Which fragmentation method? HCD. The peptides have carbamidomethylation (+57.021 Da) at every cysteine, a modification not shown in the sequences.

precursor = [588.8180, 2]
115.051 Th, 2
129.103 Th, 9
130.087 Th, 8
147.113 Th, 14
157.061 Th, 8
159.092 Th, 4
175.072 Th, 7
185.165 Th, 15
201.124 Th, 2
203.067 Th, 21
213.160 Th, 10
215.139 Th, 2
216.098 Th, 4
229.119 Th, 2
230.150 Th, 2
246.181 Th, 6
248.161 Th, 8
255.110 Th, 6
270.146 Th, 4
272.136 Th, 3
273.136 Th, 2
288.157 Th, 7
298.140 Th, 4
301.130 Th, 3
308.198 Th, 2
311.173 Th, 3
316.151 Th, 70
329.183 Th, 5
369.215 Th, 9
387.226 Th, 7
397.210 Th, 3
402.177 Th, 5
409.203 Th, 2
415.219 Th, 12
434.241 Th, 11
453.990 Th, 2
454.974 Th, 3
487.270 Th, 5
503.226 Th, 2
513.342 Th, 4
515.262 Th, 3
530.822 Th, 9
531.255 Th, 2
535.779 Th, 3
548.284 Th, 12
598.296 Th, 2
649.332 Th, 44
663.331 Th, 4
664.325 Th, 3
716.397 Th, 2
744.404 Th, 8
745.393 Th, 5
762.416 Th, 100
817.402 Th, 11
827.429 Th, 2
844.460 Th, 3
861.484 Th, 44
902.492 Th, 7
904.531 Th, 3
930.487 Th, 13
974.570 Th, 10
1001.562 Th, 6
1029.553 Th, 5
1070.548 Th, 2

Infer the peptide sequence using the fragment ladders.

Since the precursor at m/z 588.8180 has charge 2+, its neutral mass is 1175.621 Da.

From a start of water plus a proton (19.018), the y ions read from the C-terminal end:
y1 147.113: +128.095 = K
y2 248.161: +101.048 = T
y3 434.241: +186.080 = W
y4 548.284: +114.043 = N
y5 649.332: +101.048 = T
y6 762.416: +113.084 = L/I
y7 861.484: +99.068 = V
y8 974.570: +113.086 = L/I
Step from the last y ion to MH+: 202.06 = a gap that may be A + M, or D + S (this step gives no order)

Series: b; read from: N-terminus; start: a proton (1.007):
b2 203.067: +202.060 = a gap that may be A + M, or D + S (this step gives no order)
b3 316.151: +113.084 = L/I
b4 415.219: +99.068 = V

Result: {202.060}LVLTNWTK, incomplete where a mass is shown. L is written for L/I.

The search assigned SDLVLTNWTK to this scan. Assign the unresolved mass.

202.060 Da is SD, whose residues add up to 202.059.
Whole peptide: calculated 1175.619 Da, measured 1175.621.

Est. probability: 99%
Marked peaks:
y6: 762.416
b3: 316.151
y7: 861.484
y5: 649.332
b2: 203.067
internal LV-CO: 185.165
y1: 147.113
y4: 548.284
b4: 415.219
y3: 434.241
internal LV: 213.160
y8: 974.570
y1-H2O: 129.103
y6-H2O: 744.404
y2: 248.161
y1-NH3: 130.087
a3: 288.157
a2: 175.072
a4: 387.226
y6-NH3: 745.393
internal LTN: 329.183
internal TNW: 402.177
b3-H2O: 298.140
internal TN: 216.098
immonium W: 159.092
internal LTN-H2O: 311.173
internal LTNW: 515.262
internal NW: 301.130
b4-H2O: 397.210
y7-NH3: 844.460
internal DL-CO: 201.124
internal DL: 229.119
internal NW-CO: 273.136
y4-NH3: 531.255
internal TNWT: 503.226
internal LT: 215.139
y2-H2O: 230.150